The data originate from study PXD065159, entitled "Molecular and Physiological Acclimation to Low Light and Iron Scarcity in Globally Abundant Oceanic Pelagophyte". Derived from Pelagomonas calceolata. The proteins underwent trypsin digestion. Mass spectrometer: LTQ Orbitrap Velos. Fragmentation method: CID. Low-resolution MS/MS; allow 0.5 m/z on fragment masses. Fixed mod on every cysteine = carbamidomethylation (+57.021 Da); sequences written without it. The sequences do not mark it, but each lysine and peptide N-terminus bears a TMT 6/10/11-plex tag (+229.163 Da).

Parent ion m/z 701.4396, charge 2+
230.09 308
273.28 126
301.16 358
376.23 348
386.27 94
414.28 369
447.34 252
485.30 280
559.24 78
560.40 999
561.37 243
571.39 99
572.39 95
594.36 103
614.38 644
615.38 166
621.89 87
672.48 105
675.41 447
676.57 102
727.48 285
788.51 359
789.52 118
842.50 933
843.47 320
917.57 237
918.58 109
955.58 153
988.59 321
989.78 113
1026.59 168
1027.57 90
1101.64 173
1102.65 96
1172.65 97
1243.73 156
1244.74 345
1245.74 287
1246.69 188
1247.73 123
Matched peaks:
* 376.23 = y(1) +K
* 447.34 = y(2) +A
* 560.40 = y(3) +L
* 675.41 = y(4) +D
* 788.51 = y(5) +I
* 917.57 = y(6) +E
* 988.59 = y(7) +A
* 1101.64 = y(8) +L
* 301.16 = b(1) +A
* 414.28 = b(2) +L
* 485.30 = b(3) +A
* 614.38 = b(4) +E
* 727.48 = b(5) +I
* 842.50 = b(6) +D
* 955.58 = b(7) +L
* 1026.59 = b(8) +A
* 273.28 = a(1)
* 386.27 = a(2)
* 561.37 = y(3) M+1
* 615.38 = b(4) M+1
* 676.57 = y(4) M+1
* 789.52 = y(5) M+1
* 843.47 = b(6) M+1
* 918.58 = y(6) M+1
* 989.78 = y(7) M+1
* 1027.57 = b(8) M+1
* 1102.65 = y(8) M+1
Possible peptides:
1. ALAEIDLAK [high]
Mods: only the fixed ones | Formula: C58[13C]8H114N12[15N]2O18 | Calculated mass: 1400.8645 Da | Matched intensity: 79% | Bonds covered: 8 of 8 | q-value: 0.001 | Order not shown by the fragments: none